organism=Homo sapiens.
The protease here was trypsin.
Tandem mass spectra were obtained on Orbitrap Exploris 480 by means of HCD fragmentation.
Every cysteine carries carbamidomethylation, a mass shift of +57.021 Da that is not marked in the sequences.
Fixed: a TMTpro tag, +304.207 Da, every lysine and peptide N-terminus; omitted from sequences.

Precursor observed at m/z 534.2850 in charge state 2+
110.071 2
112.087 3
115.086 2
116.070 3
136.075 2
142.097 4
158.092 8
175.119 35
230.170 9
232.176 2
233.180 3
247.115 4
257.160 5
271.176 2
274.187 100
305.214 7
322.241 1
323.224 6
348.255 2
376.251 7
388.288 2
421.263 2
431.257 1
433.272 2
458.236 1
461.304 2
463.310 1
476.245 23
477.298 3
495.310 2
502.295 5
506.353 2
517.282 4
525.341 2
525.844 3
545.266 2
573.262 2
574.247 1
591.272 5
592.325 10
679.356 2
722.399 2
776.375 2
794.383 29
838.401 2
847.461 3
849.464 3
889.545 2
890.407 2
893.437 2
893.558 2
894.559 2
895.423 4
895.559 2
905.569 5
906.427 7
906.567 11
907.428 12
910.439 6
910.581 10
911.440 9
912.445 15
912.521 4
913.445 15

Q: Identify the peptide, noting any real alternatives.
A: ATN(+0.98)SDVR (confidence 99%)

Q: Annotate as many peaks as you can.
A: y1 (175.119), y2 (274.187), y4 (476.245), y5 (591.272), b1 (376.251), b2 (477.298), b3 (592.325), b4 (679.356), b5 (794.383), y1-NH3 (158.092), y2-NH3 (257.160), y4-H2O (458.236), y5-H2O (573.262), y5-NH3 (574.247), b5-H2O (776.375), a1 (348.255), imm. R-NH3 (112.087), tag ion (305.214)

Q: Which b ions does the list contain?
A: b1, b2, b3, b4 and b5.

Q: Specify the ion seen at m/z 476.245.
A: The peak at m/z 476.245 is y4: the last 4 residues (SDVR), charge 1+.